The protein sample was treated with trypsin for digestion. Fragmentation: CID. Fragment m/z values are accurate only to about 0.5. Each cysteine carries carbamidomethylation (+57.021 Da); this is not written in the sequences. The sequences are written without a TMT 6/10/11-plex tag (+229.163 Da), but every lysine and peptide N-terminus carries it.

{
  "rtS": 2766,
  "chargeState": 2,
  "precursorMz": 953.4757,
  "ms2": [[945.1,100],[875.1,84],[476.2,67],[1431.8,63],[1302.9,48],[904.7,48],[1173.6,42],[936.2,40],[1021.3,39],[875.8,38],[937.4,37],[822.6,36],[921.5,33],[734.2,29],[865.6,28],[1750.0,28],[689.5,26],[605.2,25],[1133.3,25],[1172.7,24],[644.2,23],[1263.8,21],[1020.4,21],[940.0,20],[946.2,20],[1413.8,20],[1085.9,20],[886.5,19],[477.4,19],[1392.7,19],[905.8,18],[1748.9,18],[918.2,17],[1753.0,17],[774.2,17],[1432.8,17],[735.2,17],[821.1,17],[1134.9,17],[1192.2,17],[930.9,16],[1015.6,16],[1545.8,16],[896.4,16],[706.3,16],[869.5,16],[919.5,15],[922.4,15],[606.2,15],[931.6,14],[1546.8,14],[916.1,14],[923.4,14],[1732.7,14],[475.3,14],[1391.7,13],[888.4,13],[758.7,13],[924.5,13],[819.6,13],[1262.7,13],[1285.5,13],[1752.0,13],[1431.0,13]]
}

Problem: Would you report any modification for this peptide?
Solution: No reportable modification.

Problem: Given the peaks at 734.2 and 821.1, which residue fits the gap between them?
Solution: The step is 86.9; serine (S) has residue mass 87.0 and matches it.

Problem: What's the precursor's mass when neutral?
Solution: That works out to 1904.937 Da: (m/z − 1.00728) × 2.

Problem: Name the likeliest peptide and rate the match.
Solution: MDEESAQIEEVLQR (99%)

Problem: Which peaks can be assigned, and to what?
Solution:
m/z 476.2: b2
m/z 477.4: b2 M+1
m/z 605.2: b3
m/z 644.2: y5
m/z 706.3: a4
m/z 734.2: b4
m/z 735.2: b4 M+1
m/z 821.1: b5
m/z 886.5: y7
m/z 1020.4: b7
m/z 1133.3: b8
m/z 1172.7: y10

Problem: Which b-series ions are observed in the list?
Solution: b2, b3, b4, b5, b7 and b8.

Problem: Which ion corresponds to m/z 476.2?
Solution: That peak, m/z 476.2, is b2: the first 2 residues (MD), charge 1+.

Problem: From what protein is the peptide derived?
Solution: Utrophin (UTRN, P46939), residues 1802 to 1815.

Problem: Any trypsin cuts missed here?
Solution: Zero missed sites.